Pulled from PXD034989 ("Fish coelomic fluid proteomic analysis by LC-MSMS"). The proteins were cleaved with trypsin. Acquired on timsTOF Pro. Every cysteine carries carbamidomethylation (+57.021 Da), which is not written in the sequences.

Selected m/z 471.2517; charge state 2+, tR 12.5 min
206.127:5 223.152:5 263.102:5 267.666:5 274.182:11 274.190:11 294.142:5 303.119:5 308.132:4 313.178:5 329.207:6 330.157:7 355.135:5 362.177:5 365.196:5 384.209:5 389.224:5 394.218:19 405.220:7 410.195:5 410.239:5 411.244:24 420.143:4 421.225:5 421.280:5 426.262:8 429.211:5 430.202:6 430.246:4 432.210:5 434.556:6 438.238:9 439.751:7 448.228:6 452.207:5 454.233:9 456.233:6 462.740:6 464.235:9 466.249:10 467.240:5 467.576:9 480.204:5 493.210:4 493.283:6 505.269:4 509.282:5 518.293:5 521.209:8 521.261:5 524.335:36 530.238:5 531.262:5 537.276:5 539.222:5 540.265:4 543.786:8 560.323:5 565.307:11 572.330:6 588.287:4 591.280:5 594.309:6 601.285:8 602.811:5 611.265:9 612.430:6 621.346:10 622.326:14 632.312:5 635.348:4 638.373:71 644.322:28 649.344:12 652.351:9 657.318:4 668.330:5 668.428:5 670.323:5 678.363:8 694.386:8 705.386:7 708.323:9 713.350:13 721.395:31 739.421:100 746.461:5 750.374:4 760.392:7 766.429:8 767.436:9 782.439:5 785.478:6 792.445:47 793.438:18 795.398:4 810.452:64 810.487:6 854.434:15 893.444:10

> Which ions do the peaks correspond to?
274.190 -> y2 | 411.244 -> y3 | 524.335 -> y4 | 638.373 -> y5 | 739.421 -> y6 | 810.452 -> y7 | 531.262 -> b5 | 668.330 -> b6 | 394.218 -> y3-17 | 621.346 -> y5-17 | 792.445 -> y7-18 | 793.438 -> y7-17 | 750.374 -> b7-17 | 462.740 -> precursor-17^2 | 365.196 -> int. NLH

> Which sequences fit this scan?
MATNLHVR - confident

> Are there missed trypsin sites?
No missed cleavages.